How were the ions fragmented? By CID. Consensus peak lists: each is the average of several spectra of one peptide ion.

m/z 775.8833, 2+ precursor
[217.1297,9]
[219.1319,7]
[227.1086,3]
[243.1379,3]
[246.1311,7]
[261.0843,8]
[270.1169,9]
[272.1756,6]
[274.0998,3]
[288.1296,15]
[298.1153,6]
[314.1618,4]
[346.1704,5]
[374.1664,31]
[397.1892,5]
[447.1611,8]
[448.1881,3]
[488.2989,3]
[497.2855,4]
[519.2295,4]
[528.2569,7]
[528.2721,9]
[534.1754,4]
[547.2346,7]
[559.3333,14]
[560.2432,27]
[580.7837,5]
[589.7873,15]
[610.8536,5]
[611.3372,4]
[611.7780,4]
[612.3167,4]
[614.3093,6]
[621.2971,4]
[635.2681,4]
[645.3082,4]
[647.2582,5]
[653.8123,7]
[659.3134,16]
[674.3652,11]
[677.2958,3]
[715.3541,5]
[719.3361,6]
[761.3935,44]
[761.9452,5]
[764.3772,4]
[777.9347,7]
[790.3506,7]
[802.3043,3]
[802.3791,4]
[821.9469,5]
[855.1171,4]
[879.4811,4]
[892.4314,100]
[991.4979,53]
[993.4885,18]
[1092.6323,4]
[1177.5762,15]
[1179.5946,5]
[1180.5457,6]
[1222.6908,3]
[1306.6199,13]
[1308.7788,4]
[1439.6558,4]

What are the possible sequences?
#1 IMEWVMSDAELVK (0.99)

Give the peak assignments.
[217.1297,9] n/a
[219.1319,7] n/a
[227.1086,3] n/a
[243.1379,3] n/a
[246.1311,7] n/a
[261.0843,8] internal-ME
[270.1169,9] n/a
[272.1756,6] n/a
[274.0998,3] internal-SDA
[288.1296,15] n/a
[298.1153,6] n/a
[314.1618,4] internal-AEL
[346.1704,5] a3+
[374.1664,31] b3+
[397.1892,5] n/a
[447.1611,8] internal-MEW
[448.1881,3] n/a
[488.2989,3] y4+
[497.2855,4] n/a
[519.2295,4] n/a
[528.2569,7] n/a
[528.2721,9] n/a
[534.1754,4] n/a
[547.2346,7] n/a
[559.3333,14] y5+
[560.2432,27] b4+
[580.7837,5] y10-NH3++
[589.7873,15] n/a
[610.8536,5] n/a
[611.3372,4] n/a
[611.7780,4] n/a
[612.3167,4] n/a
[614.3093,6] n/a
[621.2971,4] n/a
[635.2681,4] n/a
[645.3082,4] n/a
[647.2582,5] n/a
[653.8123,7] y11++
[659.3134,16] b5+
[674.3652,11] y6+
[677.2958,3] n/a
[715.3541,5] n/a
[719.3361,6] y12++
[761.3935,44] y7+
[761.9452,5] n/a
[764.3772,4] n/a
[777.9347,7] n/a
[790.3506,7] b6+
[802.3043,3] n/a
[802.3791,4] n/a
[821.9469,5] n/a
[855.1171,4] n/a
[879.4811,4] n/a
[892.4314,100] y8+
[991.4979,53] y9+
[993.4885,18] n/a
[1092.6323,4] n/a
[1177.5762,15] y10+
[1179.5946,5] n/a
[1180.5457,6] n/a
[1222.6908,3] n/a
[1306.6199,13] y11+
[1308.7788,4] n/a
[1439.6558,4] n/a